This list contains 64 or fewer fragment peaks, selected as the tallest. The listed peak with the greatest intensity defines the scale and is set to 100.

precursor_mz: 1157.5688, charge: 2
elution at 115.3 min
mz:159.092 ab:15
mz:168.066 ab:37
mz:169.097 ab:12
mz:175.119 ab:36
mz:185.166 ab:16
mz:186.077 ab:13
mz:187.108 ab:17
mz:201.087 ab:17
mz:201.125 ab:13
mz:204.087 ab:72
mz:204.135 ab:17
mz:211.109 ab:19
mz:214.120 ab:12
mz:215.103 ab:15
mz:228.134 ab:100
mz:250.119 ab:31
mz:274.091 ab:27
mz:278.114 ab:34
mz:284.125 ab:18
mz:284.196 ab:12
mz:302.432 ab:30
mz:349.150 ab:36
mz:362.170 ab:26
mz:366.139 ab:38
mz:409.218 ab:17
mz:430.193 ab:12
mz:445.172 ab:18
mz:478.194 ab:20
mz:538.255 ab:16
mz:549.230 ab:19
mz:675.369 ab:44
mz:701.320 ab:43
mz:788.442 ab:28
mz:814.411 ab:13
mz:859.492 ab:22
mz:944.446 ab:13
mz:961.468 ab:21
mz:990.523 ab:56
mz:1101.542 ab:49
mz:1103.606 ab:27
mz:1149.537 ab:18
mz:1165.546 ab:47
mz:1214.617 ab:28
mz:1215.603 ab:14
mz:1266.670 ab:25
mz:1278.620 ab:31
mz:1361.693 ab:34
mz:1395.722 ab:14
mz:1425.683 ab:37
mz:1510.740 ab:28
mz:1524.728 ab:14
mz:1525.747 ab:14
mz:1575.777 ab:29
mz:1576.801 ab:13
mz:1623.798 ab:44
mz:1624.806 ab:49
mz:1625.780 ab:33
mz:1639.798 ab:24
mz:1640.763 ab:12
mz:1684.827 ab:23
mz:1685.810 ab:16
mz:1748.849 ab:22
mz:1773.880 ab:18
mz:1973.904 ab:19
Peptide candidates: {"VQLSNDFDEYIMAIEQTIK(+57.02)": "more likely than not", "VQLSNDFDEYIMAIE(+57.02)QTIK": "less likely"}
Localization is not certain.
Peaks accounted for for the first candidate:
y(1)+: 204.135
y(5)+: 675.369
y(6)+: 788.442
y(7)+: 859.492
y(8)+: 990.523
y(9)+: 1103.606
y(10)+: 1266.670
y(11)+: 1395.722
y(12)+: 1510.740
y(16)+: 1973.904
b(2)+: 228.134
b(14)+: 1639.798
y(1)-NH3+: 187.108
y(13)-NH3+: 1640.763
b(2)-NH3+: 211.109
internal LSND: 430.193

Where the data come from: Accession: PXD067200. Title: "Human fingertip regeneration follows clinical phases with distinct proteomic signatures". The biological source of the sample is Homo sapiens. The digesting enzyme was trypsin. Mass spectrometer: Q Exactive HF.